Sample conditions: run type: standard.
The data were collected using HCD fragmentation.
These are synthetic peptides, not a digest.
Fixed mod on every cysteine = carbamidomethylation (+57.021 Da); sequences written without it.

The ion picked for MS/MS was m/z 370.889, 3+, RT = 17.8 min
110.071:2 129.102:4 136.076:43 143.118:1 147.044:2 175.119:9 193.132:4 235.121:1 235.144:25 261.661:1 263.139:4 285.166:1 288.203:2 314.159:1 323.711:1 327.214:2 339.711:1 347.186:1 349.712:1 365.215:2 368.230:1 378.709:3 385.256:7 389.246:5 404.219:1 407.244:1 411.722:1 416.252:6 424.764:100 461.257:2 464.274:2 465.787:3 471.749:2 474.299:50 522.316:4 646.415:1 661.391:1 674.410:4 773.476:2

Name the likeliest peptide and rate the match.
YVAVRHPLR
Conf.: very high, 99%

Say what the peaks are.
imm(H) = 110.07 | imm(Y) = 136.08 | y1 = 175.12 | y3++ = 193.13 | a2 = 235.14 | y4++ = 261.66 | b2 = 263.14 | y2 = 288.20 | int(AVR) = 327.21 | y5++ = 339.71 | prec-NH3+++ = 365.22 | y3-NH3 = 368.23 | y3 = 385.26 | y6++ = 389.25 | y7-NH3++ = 416.25 | y7++ = 424.76 | int(AVRH) = 464.27 | y8-NH3++ = 465.79 | y8++ = 474.30 | y4 = 522.32 | y5-NH3 = 661.39

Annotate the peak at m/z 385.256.
For m/z 385.256, the assignment is y3: the last 3 residues (PLR), charge 1+.